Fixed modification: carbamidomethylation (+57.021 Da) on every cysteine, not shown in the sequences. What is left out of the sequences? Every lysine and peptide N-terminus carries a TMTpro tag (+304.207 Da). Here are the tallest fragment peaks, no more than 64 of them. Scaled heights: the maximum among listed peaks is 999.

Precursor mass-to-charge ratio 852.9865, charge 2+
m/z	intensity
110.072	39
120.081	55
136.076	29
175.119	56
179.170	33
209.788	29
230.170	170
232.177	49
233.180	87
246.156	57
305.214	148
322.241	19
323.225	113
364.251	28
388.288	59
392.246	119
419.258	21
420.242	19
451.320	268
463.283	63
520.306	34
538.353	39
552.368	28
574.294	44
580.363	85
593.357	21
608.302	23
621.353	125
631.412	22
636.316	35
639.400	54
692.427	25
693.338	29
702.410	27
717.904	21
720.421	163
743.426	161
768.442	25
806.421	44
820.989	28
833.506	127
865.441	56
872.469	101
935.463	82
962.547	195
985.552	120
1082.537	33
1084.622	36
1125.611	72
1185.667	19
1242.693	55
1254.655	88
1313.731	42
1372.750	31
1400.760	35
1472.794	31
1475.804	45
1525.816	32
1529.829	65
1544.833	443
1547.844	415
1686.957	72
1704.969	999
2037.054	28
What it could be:
1. SAGTVLEYEK, high
Modifications: only the fixed ones
Elemental formula: C64[13C]14H127N13[15N]4O24
Theoretical neutral mass: 1703.9591 Da
Error: -0.4 ppm
Bonds covered: 9 of 9
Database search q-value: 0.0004
Source protein: DnaJ homolog subfamily C member 7 (DNAJC7, A0A9F2QC32)
Organism: Python bivittatus
Fragment annotation:
136.076	Imm-Y
305.214	intact tag
364.251	a1
392.246	b1
451.320	y1
463.283	b2
520.306	b3
580.363	y2
593.357	a4
621.353	b4
692.427	a5
702.410	b5-H2O
720.421	b5
743.426	y3
833.506	b6
872.469	y4
962.547	b7
985.552	y5
1084.622	y6
1125.611	b8
1185.667	y7
1242.693	y8
1254.655	b9
1313.731	y9
1704.969	precursor

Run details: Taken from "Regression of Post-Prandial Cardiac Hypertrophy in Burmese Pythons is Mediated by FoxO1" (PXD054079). Source species: Python bivittatus. Sample details: material: heart ventricle tissue; mixed: pooled feeding timepoints (TMT multiplex). Digest: trypsin. The spectra were recorded on Q Exactive HF-X. Fragment m/z values are singly charged equivalents where a charge could be assigned, and as recorded otherwise.